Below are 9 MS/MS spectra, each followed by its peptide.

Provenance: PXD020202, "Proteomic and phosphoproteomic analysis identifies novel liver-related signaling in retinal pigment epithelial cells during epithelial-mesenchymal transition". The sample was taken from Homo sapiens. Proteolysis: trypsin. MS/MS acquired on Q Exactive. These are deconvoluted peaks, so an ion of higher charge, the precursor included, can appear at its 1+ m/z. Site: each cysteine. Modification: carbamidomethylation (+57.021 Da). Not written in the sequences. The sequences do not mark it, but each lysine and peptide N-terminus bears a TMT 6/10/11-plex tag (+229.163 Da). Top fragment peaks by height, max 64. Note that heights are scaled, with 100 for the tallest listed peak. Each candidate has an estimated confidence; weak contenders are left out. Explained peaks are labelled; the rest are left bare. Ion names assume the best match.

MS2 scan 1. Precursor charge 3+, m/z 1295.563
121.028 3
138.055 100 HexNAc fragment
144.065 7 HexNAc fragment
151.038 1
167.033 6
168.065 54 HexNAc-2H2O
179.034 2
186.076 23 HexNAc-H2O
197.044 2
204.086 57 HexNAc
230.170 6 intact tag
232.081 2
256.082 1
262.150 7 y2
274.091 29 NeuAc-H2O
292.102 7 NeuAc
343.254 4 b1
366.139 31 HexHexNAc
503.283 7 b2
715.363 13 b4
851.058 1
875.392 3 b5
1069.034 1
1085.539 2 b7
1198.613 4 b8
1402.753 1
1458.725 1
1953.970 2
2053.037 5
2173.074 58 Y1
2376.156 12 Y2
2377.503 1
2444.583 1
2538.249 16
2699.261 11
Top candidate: LCPDCPLLAPLN[+1913.6770]DSR selected as M+1 (0.90)
PTMs: an N-glycan of composition HexNAc4Hex5NeuAc1 on N12; Protein match: Alpha-2-HS-glycoprotein (AHSG, P12763); Measured neutral mass: 3883.667 Da (M+1 peak)

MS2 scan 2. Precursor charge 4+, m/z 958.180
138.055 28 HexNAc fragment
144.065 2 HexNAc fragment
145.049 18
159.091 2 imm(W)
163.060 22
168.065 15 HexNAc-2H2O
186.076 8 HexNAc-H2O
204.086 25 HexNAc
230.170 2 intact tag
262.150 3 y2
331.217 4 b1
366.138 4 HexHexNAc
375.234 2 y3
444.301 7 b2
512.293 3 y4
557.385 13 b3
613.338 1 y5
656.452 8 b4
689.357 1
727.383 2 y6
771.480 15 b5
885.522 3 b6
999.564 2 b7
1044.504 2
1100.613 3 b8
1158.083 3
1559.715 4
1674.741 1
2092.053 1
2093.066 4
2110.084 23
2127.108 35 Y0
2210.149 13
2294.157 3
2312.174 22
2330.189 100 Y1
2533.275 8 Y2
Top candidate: TILVDNNTWNNTHISR plus an N-glycan of composition HexNAc2Hex8 (+1702.581 Da), site not determined (0.90)
Measured neutral mass: 3828.691 Da

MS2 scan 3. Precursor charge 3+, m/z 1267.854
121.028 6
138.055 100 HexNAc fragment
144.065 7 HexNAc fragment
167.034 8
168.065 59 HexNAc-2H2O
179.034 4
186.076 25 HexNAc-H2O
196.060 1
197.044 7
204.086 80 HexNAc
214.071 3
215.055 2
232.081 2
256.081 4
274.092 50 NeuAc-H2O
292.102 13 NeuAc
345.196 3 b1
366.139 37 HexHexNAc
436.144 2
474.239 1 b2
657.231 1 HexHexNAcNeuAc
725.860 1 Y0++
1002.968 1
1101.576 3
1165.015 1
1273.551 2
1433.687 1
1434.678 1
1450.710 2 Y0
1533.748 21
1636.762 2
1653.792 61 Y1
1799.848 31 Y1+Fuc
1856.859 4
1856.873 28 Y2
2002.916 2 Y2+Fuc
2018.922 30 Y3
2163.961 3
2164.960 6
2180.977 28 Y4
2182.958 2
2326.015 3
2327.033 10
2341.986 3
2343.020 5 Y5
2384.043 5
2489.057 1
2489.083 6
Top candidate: DEGLCSAN[+2350.8304]VTR (0.90)
PTMs: an N-glycan of composition HexNAc4Hex5Fuc1NeuAc2 on N8; Protein match: Tissue factor pathway inhibitor 2 (TFPI2, P48307); Measured neutral mass: 3800.540 Da

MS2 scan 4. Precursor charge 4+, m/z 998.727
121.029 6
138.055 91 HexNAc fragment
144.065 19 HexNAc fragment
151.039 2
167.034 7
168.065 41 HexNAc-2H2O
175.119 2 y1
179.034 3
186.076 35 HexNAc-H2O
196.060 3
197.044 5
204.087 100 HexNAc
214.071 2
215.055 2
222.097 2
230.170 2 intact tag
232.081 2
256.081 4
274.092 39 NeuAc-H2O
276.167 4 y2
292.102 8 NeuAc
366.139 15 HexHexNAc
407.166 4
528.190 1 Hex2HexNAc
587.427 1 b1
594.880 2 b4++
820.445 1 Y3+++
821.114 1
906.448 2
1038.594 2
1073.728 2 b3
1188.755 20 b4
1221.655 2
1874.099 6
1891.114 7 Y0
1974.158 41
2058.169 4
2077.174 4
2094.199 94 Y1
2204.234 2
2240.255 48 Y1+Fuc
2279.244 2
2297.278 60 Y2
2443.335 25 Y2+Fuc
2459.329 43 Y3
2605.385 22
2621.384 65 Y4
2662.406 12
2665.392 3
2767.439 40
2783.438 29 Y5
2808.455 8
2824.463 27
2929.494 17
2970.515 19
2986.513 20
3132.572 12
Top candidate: KKEDALN[+2100.7615]ETR (0.90)
PTMs: an N-glycan of composition HexNAc5Hex4Fuc1NeuAc1 on N7; Protein match: Clusterin (CLU, P10909); Measured neutral mass: 3990.879 Da

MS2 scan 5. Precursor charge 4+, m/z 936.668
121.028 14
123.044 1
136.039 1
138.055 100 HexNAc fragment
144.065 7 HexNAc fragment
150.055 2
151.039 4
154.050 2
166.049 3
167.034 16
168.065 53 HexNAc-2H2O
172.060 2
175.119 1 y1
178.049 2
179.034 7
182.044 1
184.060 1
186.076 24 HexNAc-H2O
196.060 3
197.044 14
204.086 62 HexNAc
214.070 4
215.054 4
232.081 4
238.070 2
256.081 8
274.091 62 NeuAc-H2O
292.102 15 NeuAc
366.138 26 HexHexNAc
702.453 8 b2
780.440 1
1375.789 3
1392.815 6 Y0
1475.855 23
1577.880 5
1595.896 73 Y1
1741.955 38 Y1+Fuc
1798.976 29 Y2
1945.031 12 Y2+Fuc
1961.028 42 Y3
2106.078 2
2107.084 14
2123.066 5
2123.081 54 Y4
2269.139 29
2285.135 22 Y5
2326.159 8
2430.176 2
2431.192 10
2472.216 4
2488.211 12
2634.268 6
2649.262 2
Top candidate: KDN[+2350.8304]TTVTR (0.90)
PTMs: an N-glycan of composition HexNAc4Hex5Fuc1NeuAc2 on N3; Protein match: Lysosome-associated membrane glycoprotein 1 (LAMP1, P11279); Measured neutral mass: 3742.643 Da

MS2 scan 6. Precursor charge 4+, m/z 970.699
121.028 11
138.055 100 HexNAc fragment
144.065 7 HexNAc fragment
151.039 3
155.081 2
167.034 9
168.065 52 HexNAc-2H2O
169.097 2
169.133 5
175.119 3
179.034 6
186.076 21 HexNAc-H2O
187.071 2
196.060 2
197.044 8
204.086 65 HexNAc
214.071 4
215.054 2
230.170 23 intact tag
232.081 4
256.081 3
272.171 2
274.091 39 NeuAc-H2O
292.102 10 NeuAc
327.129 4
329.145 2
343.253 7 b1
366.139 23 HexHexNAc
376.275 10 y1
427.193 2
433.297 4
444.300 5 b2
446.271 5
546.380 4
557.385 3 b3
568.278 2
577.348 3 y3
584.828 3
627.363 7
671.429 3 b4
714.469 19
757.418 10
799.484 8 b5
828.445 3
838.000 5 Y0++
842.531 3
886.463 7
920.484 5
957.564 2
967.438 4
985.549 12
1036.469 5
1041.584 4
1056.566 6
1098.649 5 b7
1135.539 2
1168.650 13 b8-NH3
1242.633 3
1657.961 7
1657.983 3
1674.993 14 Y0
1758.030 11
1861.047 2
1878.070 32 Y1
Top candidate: LTINQWISN[+2204.7724]K (0.90)
PTMs: an N-glycan of composition HexNAc4Hex5NeuAc2 on N9; Protein match: Antithrombin-III (SERPINC1, P41361); Measured neutral mass: 3878.767 Da

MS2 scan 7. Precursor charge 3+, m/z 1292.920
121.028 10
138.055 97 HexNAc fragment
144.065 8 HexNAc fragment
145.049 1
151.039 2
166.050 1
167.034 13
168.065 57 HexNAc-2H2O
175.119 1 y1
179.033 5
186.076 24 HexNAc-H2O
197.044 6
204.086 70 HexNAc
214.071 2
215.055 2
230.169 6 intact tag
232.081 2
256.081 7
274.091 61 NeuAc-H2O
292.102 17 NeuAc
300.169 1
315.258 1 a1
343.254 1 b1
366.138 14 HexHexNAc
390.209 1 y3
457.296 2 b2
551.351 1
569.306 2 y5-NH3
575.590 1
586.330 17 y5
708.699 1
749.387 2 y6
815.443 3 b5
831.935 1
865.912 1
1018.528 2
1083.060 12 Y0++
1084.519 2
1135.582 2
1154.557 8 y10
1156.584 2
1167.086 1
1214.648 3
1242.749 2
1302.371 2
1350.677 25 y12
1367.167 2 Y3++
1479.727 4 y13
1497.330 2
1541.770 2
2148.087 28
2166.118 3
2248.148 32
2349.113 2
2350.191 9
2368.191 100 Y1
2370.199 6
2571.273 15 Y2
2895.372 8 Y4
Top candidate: LN[+1710.5977]QTEPVAGNYYPVNTR selected as M+1 (0.90)
PTMs: an N-glycan of composition HexNAc3Hex5NeuAc1 on N2; Protein match: Lysosomal alpha-mannosidase (MAN2B1, O00754); Measured neutral mass: 3875.738 Da (M+1 peak)

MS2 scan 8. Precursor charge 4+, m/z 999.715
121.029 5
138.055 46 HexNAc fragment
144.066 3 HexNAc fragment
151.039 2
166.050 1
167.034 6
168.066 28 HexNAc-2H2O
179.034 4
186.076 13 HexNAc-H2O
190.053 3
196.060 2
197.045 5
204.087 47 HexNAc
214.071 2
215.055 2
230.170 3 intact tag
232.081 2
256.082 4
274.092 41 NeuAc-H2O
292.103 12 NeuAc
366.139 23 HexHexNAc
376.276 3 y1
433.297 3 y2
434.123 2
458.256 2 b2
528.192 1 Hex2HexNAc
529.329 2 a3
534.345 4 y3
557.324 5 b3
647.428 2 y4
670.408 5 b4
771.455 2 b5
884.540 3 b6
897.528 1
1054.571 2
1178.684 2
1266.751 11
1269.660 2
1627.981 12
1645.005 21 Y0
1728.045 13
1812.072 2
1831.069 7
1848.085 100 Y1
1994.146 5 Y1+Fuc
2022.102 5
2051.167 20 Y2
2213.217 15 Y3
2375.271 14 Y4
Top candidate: NNVITLN[+2350.8304]ITGK (0.90)
PTMs: an N-glycan of composition HexNAc4Hex5Fuc1NeuAc2 on N7; Protein match: Beta-galactosidase (GLB1, P16278); Measured neutral mass: 3994.831 Da

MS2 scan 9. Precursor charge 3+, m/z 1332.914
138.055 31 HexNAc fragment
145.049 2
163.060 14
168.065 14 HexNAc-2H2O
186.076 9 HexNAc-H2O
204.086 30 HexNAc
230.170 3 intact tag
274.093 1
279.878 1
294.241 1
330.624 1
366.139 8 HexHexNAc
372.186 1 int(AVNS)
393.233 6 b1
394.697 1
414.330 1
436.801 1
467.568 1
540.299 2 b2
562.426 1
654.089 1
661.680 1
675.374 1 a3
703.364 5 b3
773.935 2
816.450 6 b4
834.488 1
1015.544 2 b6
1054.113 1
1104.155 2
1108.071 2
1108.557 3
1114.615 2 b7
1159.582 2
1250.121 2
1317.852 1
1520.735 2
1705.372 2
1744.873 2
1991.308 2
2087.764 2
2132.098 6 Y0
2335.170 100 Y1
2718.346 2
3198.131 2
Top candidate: YFYLQAVNSEGQN[+1864.6342]LTR (0.90)
PTMs: an N-glycan of composition HexNAc2Hex9 on N13; Protein match: Protein O-glucosyltransferase 3 (POGLUT3, Q7Z4H8); Measured neutral mass: 3995.720 Da